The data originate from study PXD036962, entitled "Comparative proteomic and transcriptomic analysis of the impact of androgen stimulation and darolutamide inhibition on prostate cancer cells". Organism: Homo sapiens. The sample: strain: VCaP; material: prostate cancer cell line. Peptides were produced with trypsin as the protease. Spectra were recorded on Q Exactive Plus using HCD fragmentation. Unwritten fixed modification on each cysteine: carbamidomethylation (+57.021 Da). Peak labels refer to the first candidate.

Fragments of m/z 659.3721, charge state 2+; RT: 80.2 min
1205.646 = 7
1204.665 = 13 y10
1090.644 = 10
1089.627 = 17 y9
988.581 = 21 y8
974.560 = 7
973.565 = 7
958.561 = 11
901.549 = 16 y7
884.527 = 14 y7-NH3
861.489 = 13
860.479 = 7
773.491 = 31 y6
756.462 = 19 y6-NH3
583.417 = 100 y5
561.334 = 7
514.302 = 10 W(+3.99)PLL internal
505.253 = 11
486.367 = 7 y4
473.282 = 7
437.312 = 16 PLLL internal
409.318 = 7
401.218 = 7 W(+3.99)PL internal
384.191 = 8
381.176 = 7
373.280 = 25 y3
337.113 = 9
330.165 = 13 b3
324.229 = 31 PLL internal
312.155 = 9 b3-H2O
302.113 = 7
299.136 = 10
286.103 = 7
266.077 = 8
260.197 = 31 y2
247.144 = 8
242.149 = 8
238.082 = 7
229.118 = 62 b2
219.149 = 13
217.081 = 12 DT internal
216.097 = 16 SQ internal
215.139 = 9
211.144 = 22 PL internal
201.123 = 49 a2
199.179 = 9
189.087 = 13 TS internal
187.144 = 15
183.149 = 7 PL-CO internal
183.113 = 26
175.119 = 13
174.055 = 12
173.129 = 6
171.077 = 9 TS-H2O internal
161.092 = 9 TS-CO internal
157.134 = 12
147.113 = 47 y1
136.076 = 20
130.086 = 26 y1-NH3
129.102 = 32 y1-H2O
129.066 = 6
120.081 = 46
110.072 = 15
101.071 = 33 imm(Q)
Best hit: LDTSQW(+3.99)PLLLK
Certainty: fairly high, 90%
PTMs: oxidation to kynurenine on W6
Formula: C61H100N14O18
Calculated monoisotopic mass: 1316.7340 Da
Bond coverage: 10 of 10
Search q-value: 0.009
Species: Homo sapiens
Order taken from the database: none